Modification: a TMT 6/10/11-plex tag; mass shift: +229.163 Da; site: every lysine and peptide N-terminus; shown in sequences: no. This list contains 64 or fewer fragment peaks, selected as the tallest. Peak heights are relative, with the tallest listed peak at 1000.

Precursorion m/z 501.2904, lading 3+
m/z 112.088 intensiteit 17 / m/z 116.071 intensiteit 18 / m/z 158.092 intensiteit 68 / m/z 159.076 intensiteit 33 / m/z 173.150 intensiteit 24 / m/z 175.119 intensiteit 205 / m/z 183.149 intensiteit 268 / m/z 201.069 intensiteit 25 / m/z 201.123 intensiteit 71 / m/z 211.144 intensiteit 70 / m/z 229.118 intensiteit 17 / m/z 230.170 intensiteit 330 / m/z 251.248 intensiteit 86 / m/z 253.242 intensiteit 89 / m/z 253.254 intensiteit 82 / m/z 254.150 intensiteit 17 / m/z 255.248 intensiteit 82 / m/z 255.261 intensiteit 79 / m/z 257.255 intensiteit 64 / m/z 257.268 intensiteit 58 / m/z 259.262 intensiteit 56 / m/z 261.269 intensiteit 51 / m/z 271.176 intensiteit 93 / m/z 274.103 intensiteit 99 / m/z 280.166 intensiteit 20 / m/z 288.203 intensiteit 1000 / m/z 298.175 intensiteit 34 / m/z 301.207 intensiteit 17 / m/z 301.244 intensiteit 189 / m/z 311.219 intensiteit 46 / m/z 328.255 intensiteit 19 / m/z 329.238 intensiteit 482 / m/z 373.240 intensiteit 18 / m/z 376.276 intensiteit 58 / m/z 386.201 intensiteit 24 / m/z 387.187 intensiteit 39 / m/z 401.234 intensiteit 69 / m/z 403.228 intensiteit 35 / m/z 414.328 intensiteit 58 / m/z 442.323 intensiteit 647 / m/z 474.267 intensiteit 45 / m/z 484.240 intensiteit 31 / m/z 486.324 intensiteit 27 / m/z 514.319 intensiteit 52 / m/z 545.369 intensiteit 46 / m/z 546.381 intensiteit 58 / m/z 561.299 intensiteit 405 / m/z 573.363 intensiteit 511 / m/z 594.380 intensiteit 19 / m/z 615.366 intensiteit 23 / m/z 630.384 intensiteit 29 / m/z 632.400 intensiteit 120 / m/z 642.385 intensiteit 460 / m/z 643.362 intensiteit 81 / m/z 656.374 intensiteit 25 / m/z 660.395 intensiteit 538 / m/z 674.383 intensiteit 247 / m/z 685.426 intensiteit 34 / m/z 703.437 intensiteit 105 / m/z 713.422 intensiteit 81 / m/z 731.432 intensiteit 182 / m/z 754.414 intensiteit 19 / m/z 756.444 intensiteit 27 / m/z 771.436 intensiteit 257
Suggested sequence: VLMSAPLSADLR
Estimated probability: 0.99
Could also be: nothing close
PTMs: only the fixed ones | Formula: C63[13C]4H117N16[15N]O19S | Calculated monoisotopic mass: 1500.8537 Da | Precursor mass error: -2.9 ppm | Matched intensity: 84% | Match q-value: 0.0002 | Taxon: Pisum sativum | Order not fixed by the main ion series: none
Matched peaks:
y1: 175.12
y2: 288.20
y3: 403.23
y4: 474.27
y5: 561.30
y6: 674.38
y7: 771.44
b1: 329.24
b2: 442.32
b3: 573.36
b4: 660.40
b5: 731.43
y1-NH3: 158.09
y2-NH3: 271.18
y3-NH3: 386.20
y6-H2O: 656.37
y7-NH3: 754.41
b4-H2O: 642.39
b5-H2O: 713.42
a1: 301.24
a2: 414.33
a3: 545.37
a4: 632.40
a5: 703.44
internal SA: 159.08
internal PL-CO: 183.15
internal LS: 201.12
internal PL: 211.14
internal DL: 229.12
internal SAD: 274.10
internal PLS-H2O: 280.17
internal PLS: 298.18
internal LSAD: 387.19
internal PLSAD: 484.24
immonium R-NH3: 112.09
tag ion: 230.17

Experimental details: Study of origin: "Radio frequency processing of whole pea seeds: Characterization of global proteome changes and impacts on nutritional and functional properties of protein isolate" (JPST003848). The sample analysed here came from Lathyrus oleraceus subsp. oleraceus. Recorded for this sample: material: seed protein isolate. Digested with trypsin. The peptides were measured on Q Exactive.